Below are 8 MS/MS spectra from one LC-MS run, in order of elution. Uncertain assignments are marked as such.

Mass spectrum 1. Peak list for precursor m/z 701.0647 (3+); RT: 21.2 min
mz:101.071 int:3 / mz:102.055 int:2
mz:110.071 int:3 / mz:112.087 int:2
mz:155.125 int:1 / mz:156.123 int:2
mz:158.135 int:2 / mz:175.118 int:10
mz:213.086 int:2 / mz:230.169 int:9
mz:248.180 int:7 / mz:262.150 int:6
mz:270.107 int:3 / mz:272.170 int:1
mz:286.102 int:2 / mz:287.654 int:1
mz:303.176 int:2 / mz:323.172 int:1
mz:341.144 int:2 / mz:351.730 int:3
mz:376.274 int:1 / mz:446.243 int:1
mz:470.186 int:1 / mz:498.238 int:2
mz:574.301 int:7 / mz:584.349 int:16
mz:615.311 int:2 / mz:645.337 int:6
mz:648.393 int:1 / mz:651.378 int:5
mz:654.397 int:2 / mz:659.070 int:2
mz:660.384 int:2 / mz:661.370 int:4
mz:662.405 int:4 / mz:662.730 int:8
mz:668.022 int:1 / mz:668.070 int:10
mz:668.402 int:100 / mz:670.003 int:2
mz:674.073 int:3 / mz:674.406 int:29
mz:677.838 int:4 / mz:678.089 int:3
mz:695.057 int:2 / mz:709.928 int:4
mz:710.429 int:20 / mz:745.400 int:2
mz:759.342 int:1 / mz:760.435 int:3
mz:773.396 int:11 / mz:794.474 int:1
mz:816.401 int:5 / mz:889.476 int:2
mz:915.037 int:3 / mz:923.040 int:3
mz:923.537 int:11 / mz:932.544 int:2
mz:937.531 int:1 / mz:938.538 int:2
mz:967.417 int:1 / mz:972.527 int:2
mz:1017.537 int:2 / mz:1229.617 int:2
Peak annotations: y1 = 175.118 | y2 = 303.176 | y5 = 584.349 | b2^2 = 351.730 | y9-H3PO4^2 = 651.378 | b6-H3PO4^2 = 710.429 | b8-H3PO4^2 = 794.474 | b10-H3PO4^2 = 915.037 | parent-H3PO4^3 = 668.402 | parent-H2O^3 = 695.057 | imm(Q) = 101.071 | imm(R-NH3) = 112.087 | tag ion = 230.169
ID: [+229.1629]-K[+229.1629]DYQK[+229.1629]S[+79.9663]PALQR (98%)
Theoretical neutral mass: 2100.1701 Da
Precursor error: +1.0 ppm
Share of listed intensity explained: 49%
Organism: Danio rerio
Precursor neutral mass: 2100.172 Da
Residues whose order the peaks leave open: K1-D2, Y3-S6, P7-L9

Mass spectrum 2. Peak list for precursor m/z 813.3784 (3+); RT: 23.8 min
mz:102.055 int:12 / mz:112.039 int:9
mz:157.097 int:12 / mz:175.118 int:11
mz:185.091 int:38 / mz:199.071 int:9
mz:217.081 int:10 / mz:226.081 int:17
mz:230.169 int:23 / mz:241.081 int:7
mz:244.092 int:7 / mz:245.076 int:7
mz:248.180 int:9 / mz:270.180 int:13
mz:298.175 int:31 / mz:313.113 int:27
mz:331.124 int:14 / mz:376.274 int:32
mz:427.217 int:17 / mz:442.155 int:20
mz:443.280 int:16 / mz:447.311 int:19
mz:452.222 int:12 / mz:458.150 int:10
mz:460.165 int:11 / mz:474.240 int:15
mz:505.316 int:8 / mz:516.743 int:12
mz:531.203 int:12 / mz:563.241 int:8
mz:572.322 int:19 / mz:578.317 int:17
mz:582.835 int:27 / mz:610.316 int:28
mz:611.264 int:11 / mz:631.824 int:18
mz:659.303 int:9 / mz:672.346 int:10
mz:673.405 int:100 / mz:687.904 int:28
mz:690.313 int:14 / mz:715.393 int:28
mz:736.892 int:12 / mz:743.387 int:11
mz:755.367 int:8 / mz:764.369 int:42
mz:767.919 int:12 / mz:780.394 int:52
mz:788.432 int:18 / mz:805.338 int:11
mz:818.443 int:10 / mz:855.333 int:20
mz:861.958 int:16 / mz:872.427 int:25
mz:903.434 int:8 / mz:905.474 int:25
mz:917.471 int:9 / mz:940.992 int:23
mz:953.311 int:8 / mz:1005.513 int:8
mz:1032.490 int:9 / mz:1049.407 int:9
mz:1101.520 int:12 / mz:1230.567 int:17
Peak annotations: y1 = 376.274 | y2 = 505.316 | y8^2 = 631.824 | y10^2 = 736.892 | b2 = 244.092 | b3 = 331.124 | b4 = 460.165 | b5 = 531.203 | y8-H3PO4^2 = 582.835 | y10-H3PO4^2 = 687.904 | y11-H3PO4^2 = 767.919 | y12-H3PO4^2 = 818.443 | y13-H3PO4^2 = 861.958 | y14-H3PO4^2 = 905.474 | y15-H3PO4^2 = 940.992 | y16-H3PO4^2 = 1005.513 | b2-H2O = 226.081 | b3-H2O = 313.113 | b4-H2O = 442.155 | a1 = 102.055 | IPS internal = 298.175 | tag ion = 230.169
ID: [+42.0106]-SNSEASSTC[+57.0215]PIPSRS[+79.9663]IHEK[+229.1629] (60%); or [+42.0106]-SNSEASSTC[+57.0215]PIPS[+79.9663]RSIHEK[+229.1629] (40%)
Organism: Danio rerio
Precursor neutral mass: 2437.113 Da

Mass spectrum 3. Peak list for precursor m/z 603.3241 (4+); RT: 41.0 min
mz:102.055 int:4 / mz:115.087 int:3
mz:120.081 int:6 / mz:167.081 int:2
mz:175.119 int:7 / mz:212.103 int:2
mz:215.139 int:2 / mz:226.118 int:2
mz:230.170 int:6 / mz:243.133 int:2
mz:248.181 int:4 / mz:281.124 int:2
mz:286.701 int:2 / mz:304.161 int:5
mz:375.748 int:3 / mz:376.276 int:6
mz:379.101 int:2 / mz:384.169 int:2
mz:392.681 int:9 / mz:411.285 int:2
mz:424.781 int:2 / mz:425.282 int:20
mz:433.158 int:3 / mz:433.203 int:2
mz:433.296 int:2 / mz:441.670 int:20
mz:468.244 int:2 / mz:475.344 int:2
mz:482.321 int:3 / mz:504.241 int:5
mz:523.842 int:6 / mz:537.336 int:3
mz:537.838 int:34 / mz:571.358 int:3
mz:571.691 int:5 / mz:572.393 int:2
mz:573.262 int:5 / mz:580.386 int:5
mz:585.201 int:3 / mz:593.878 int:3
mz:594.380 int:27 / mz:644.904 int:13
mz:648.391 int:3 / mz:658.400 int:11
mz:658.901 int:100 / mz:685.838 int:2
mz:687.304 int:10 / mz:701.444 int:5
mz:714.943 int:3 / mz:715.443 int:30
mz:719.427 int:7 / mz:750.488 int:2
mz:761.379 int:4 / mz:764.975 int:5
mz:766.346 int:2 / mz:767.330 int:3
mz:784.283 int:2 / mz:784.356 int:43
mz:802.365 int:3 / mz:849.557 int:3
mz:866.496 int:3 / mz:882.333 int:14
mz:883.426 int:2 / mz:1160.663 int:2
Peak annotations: y1 = 175.119 | y2 = 304.161 | y3 = 433.203 | y4 = 504.241 | y7 = 882.333 | y7^2 = 441.670 | b2 = 750.488 | b2^2 = 375.748 | b3 = 849.557 | b3^2 = 425.282 | b5^2 = 537.838 | b6^2 = 594.380 | b7^2 = 658.901 | b8^2 = 715.443 | b9^2 = 764.975 | y5-H3PO4 = 573.262 | y6-H3PO4 = 687.304 | y7-H3PO4 = 784.356 | y7-H3PO4^2 = 392.681 | y7-NH3^2 = 433.158 | y8-H3PO4 = 883.426 | PN internal = 212.103 | LE-CO internal = 215.139 | PQ internal = 226.118 | LE internal = 243.133 | PNS[+79.9663] internal = 379.101 | PQLE internal = 468.244 | imm(E) = 102.055 | tag ion = 230.170
ID: [+229.1629]-YK[+229.1629]VPQLEIVPNS[+79.9663]AEER (99%)
Theoretical neutral mass: 2409.2711 Da
Precursor error: -1.6 ppm
Share of listed intensity explained: 74%
Organism: Bos taurus
Precursor neutral mass: 2409.267 Da
Residues whose order the peaks leave open: Y1-K2, P4-Q5, P10-S12

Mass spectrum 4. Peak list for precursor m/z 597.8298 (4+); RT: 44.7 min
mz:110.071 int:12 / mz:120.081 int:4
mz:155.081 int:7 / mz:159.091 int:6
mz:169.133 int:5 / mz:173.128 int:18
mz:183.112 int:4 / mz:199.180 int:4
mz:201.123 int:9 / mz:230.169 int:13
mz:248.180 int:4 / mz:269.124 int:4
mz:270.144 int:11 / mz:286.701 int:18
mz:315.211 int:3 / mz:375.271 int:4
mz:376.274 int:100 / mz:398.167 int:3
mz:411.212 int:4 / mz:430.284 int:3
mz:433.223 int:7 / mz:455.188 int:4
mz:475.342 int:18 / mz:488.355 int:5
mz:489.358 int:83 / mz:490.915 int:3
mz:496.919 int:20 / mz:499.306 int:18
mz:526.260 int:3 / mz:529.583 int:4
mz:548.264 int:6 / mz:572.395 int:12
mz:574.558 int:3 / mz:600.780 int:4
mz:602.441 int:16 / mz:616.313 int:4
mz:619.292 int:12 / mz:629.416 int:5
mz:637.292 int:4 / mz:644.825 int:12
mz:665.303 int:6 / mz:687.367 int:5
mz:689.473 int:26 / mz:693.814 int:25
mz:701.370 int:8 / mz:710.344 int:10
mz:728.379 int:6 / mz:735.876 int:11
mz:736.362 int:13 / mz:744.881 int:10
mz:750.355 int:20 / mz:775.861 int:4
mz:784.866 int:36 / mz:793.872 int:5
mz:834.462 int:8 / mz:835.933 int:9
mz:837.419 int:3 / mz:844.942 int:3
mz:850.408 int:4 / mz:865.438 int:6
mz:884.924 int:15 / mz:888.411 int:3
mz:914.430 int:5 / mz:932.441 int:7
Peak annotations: y1 = 376.274 | y2 = 489.358 | y3 = 602.441 | y4 = 689.473 | b2 = 430.284 | b6 = 932.441 | b9^2 = 600.780 | b10^2 = 665.303 | b11^2 = 693.814 | b12^2 = 750.355 | b13^2 = 793.872 | b14^2 = 850.408 | b3-H3PO4 = 499.306 | b6-H3PO4 = 834.462 | b6-H2O = 914.430 | b10-H3PO4^2 = 616.313 | b11-H3PO4^2 = 644.825 | b12-H3PO4^2 = 701.370 | b13-H3PO4^2 = 744.881 | b13-H2O^2 = 784.866 | b15-H3PO4^2 = 844.942 | b15-H2O^2 = 884.924 | PG internal = 155.081 | LS-CO internal = 173.128 | LS-H2O internal = 183.112 | LS internal = 201.123 | PGN internal = 269.124 | PGNE internal = 398.167 | PGNEG internal = 455.188 | imm(H) = 110.071 | tag ion = 230.169
ID: [+229.1629]-SIS[+79.9663]PTHPGNEGLSLSLIK[+229.1629] (95%)
Theoretical neutral mass: 2387.2867 Da
Precursor error: +1.4 ppm
Share of listed intensity explained: 68%
Organism: Danio rerio
Precursor neutral mass: 2387.290 Da
Residues whose order the peaks leave open: S1-I2, S3-H6, P7-N9

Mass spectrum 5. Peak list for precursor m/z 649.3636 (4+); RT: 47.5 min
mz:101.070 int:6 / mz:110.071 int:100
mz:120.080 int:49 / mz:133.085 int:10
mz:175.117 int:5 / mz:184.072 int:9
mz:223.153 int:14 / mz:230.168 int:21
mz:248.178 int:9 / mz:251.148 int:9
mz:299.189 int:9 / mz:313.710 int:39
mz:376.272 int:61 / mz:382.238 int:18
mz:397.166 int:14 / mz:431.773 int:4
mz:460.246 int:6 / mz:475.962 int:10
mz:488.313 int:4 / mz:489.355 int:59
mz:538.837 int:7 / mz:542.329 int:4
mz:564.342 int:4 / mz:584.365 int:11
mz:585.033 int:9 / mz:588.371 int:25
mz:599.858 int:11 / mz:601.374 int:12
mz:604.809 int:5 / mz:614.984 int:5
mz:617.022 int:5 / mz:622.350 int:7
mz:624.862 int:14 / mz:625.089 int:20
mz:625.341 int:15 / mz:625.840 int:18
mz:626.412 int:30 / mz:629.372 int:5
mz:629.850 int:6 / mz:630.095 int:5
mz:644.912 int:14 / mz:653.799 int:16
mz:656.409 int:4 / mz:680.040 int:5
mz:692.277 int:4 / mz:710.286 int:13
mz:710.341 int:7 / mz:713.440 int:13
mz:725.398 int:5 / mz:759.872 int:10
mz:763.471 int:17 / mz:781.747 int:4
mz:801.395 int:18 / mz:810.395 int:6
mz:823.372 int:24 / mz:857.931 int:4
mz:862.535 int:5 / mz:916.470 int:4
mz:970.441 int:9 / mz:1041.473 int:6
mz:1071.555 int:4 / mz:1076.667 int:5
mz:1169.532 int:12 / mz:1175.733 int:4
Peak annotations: y1 = 376.272 | y2 = 489.355 | y3 = 626.412 | y3^2 = 313.710 | y4 = 763.471 | y4^2 = 382.238 | y5 = 862.535 | y5^2 = 431.773 | y6^2 = 488.313 | y7 = 1076.667 | y7^2 = 538.837 | y8 = 1175.733 | y8^2 = 588.371 | y9^2 = 644.912 | y10^2 = 713.440 | y10^3 = 475.962 | y12^3 = 542.329 | b1 = 397.166 | b4 = 710.286 | b5 = 823.372 | b6 = 970.441 | b7 = 1041.473 | b8 = 1169.532 | b9^2 = 653.799 | b10^2 = 710.341 | b11^2 = 759.872 | b12^2 = 810.395 | b14^2 = 916.470 | b4-H2O = 692.277 | b5-H3PO4 = 725.398 | b8-H3PO4 = 1071.555 | b9-H3PO4^2 = 604.809 | b12-H2O^2 = 801.395 | b13-H2O^2 = 857.931 | parent-H3PO4^4 = 624.862 | HI-CO internal = 223.153 | HI internal = 251.148 | imm(Q) = 101.070 | imm(H) = 110.071 | imm(F) = 120.080 | tag ion = 230.168
ID: [+229.1629]-S[+79.9663]PSELFAQHIVTIVHHIK[+229.1629] (99%)
Theoretical neutral mass: 2593.4187 Da
Precursor error: +2.5 ppm
Share of listed intensity explained: 78%
Organism: Danio rerio
Precursor neutral mass: 2593.425 Da
Residues whose order the peaks leave open: P2-E4

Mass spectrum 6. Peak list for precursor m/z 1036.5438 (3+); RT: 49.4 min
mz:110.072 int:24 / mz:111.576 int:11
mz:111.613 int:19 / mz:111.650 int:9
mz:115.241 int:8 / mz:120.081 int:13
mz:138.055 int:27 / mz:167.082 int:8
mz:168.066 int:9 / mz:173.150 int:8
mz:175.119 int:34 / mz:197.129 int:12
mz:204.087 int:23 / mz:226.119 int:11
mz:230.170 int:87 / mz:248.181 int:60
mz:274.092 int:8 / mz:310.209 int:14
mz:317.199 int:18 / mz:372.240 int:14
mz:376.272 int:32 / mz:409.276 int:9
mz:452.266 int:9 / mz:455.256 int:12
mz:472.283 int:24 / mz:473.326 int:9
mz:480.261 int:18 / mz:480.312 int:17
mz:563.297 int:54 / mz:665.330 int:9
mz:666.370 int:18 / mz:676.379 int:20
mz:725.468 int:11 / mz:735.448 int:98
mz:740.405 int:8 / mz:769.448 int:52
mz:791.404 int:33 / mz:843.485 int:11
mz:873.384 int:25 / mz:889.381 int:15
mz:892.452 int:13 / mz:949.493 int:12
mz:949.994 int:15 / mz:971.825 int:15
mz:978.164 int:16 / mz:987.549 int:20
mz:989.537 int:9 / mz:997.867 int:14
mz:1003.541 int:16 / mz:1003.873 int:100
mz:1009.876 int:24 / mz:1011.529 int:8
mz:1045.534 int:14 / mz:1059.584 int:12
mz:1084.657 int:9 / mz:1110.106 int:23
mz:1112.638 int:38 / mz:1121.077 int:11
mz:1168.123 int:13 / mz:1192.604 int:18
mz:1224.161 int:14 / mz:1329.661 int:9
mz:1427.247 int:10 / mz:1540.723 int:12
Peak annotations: y1 = 175.119 | y4 = 472.283 | y7 = 769.448 | y10 = 1112.638 | y11^2 = 735.448 | y13^2 = 843.485 | y17^2 = 1059.584 | y18^2 = 1110.106 | y20^2 = 1224.161 | b1 = 317.199 | b2 = 480.261 | b5 = 889.381 | y4-NH3 = 455.256 | b3-H3PO4 = 563.297 | b4-H3PO4 = 676.379 | b5-H3PO4 = 791.404 | b6-H3PO4 = 892.452 | b12-H3PO4 = 1540.723 | b13-H3PO4^2 = 949.493 | b16-H3PO4^2 = 1121.077 | a2 = 452.266 | parent-H3PO4^3 = 1003.873 | VP internal = 197.129 | imm(F) = 120.081 | tag ion = 230.170 | b13-H3PO4^2 iso1 = 949.994
ID: [+229.1629]-SYT[+79.9663]IDTPYTATDK[+229.1629]PFVPSIPSLR (99%)
Theoretical neutral mass: 3106.6034 Da
Precursor error: +2.0 ppm
Share of listed intensity explained: 56%
Organism: Danio rerio
Precursor neutral mass: 3106.610 Da
Residues whose order the peaks leave open: I4-D5, P7-A10, T11-D12, P14-V16, P17-I19, P20-L22

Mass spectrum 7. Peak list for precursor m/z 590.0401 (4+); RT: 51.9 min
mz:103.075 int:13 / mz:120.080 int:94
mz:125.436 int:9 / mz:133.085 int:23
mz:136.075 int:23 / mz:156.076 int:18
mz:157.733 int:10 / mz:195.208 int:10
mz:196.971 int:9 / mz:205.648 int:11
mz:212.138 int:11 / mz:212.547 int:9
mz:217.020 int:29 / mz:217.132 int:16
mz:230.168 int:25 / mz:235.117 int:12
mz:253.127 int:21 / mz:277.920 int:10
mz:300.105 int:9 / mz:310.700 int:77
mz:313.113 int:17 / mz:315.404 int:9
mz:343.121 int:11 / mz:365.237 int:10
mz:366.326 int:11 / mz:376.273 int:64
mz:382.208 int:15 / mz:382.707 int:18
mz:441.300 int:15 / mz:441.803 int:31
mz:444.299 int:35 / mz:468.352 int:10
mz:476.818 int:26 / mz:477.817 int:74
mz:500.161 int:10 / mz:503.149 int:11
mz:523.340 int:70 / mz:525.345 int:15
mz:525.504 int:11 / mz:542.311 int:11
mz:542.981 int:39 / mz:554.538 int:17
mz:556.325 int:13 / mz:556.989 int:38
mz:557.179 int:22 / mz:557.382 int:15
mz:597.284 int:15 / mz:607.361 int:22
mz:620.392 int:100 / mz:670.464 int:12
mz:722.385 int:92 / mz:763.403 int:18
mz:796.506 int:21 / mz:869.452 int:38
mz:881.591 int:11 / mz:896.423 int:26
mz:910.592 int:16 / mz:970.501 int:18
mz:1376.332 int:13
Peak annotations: y1 = 376.273 | y2 = 523.340 | y3 = 620.392 | y3^2 = 310.700 | b2 = 444.299 | b3 = 607.361 | b4 = 722.385 | b5 = 869.452 | b6 = 970.501 | imm(F) = 120.080 | imm(Y) = 136.075 | tag ion = 230.168
ID: [+229.1629]-TLYDFTGS[+79.9663]DAEDLPFK[+229.1629] (98%)
Theoretical neutral mass: 2356.1282 Da
Precursor error: +1.3 ppm
Share of listed intensity explained: 45%
Organism: Danio rerio
Precursor neutral mass: 2356.131 Da
Residues whose order the peaks leave open: T1-L2, G7-L13

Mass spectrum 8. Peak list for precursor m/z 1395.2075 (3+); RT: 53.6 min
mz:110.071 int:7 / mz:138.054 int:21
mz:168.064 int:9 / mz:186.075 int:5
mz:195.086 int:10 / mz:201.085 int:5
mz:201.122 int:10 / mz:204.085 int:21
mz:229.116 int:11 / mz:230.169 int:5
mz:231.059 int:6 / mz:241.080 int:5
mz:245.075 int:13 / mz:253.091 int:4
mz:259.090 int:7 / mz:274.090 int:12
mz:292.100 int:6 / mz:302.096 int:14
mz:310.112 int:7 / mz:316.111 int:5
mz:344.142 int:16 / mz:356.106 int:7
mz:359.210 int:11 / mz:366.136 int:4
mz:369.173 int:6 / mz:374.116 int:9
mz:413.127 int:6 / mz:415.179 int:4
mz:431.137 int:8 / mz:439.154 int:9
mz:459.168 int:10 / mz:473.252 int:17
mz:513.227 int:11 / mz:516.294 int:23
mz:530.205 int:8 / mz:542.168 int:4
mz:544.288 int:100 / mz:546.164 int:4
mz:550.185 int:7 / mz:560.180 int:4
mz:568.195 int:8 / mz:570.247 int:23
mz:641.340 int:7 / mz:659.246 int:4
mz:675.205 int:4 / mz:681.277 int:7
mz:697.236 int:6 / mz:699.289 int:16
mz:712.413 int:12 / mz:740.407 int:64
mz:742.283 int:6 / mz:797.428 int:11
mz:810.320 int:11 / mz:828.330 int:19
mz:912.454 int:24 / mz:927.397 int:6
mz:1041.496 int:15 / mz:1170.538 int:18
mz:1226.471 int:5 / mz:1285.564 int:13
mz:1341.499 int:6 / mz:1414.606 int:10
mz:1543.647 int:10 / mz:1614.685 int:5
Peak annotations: y4 = 513.227 | y5 = 570.247 | y6 = 699.289 | y7 = 828.330 | y8 = 927.397 | b1 = 359.210 | b3 = 473.252 | b4 = 544.288 | b5 = 641.340 | b6 = 740.407 | b7 = 797.428 | b8 = 912.454 | b9 = 1041.496 | b10 = 1170.538 | b11 = 1285.564 | b12 = 1414.606 | b13 = 1543.647 | b14 = 1614.685 | y6-H2O = 681.277 | y7-H2O = 810.320 | y11-H3PO4 = 1226.471 | y12-H3PO4 = 1341.499 | a4 = 516.294 | a6 = 712.413 | GH internal = 195.086 | EA internal = 201.085 | DL-CO internal = 201.122 | DL internal = 229.116 | DD internal = 231.059 | EE-H2O internal = 241.080 | DE internal = 245.075 | HD internal = 253.091 | EE internal = 259.090 | GDE internal = 302.096 | GHD internal = 310.112 | EAD internal = 316.111 | DDL internal = 344.142 | DEE-H2O internal = 356.106 | PVGD internal = 369.173 | DEE internal = 374.116 | ADDL internal = 415.179 | GDEE internal = 431.137 | EGHD internal = 439.154 | DDLD internal = 459.168 | imm(H) = 110.071 | tag ion = 230.169
ID: [+229.1629]-EGGAPVGDEEDEEADDLDLDDAEEDDS[+79.9663]DVEEGHDEL (99%)
Theoretical neutral mass: 4182.5921 Da
Precursor error: +2.1 ppm
Share of listed intensity explained: 82%
Organism: Danio rerio
Precursor neutral mass: 4182.601 Da
Residues whose order the peaks leave open: D15-D28, H33-L36

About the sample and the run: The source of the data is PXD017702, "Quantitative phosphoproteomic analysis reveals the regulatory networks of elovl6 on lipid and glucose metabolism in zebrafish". The material is from Danio rerio. Sample conditions: material: liver; extract: IMAC phosphopeptide enrichment; tmt mix: wild type and elovl6 knockout livers. The proteins underwent trypsin digestion. Fragmentation was carried out by HCD, with Q Exactive Plus as the instrument.